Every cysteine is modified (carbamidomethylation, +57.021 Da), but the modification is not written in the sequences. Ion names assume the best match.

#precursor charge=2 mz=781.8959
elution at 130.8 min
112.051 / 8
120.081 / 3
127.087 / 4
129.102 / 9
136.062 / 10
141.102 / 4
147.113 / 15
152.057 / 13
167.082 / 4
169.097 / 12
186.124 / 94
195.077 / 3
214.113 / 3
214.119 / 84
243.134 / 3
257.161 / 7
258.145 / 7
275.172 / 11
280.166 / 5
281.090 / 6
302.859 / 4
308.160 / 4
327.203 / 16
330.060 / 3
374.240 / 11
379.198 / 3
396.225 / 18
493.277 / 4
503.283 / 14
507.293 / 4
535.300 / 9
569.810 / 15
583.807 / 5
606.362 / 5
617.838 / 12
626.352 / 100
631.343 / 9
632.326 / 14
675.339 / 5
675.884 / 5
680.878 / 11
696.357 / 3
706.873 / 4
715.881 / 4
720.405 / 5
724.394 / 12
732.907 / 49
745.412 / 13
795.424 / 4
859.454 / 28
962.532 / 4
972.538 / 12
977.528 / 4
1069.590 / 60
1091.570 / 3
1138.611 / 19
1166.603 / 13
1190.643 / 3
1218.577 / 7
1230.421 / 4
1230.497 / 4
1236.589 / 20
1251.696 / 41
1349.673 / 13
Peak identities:
- y1-H2O, 129.102
- y1, 147.113
- a2, 186.124
- b2, 214.119
- internal LE, 243.134
- y2-H2O, 257.161
- y2-NH3, 258.145
- y2, 275.172
- internal LS(ph), 281.090
- b3, 327.203
- y3, 374.240
- b4-H3PO4, 396.225
- b5-H3PO4, 493.277
- y4, 503.283
- y9 2+, 535.300
- y10-H3PO4 2+, 569.810
- b6-H3PO4, 606.362
- y11-H3PO4 2+, 626.352
- y5, 632.326
- y11 2+, 675.339
- y12-H3PO4 2+, 675.884
- internal PLNLEE, 696.357
- b7-H3PO4, 720.405
- precursor-H3PO4 2+, 732.907
- y6, 745.412
- y7, 859.454
- b9-H3PO4, 962.532
- y8, 972.538
- y9, 1069.590
- b10-H3PO4, 1091.570
- y10-H3PO4, 1138.611
- b11-H3PO4, 1190.643
- y10-H2O, 1218.577
- y10, 1236.589
- y11-H3PO4, 1251.696
- y11, 1349.673
First choice: NVLS(ph)PLNLEEVQK - confident
Mass error: +1.3 ppm
Bonds covered: 11 of 12
Protein: SH3-containing GRB2-like protein 3-interacting protein 1 (SGIP1, Q9BQI5)
Location: 369-381
Organism: Homo sapiens
Measured neutral mass: 1561.777 Da
Order not fixed by the main ion series: N1-V2

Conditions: The origin of the sample is Homo sapiens. Experimental condition: material: brain tissue, entorhinal cortex; clinical group: Alzheimer's disease (Braak stage III-IV); extract: Fe(III)-IMAC phosphopeptide enrichment. Proteins were subjected to digestion with trypsin. How were the spectra acquired? On Q Exactive HF, using HCD.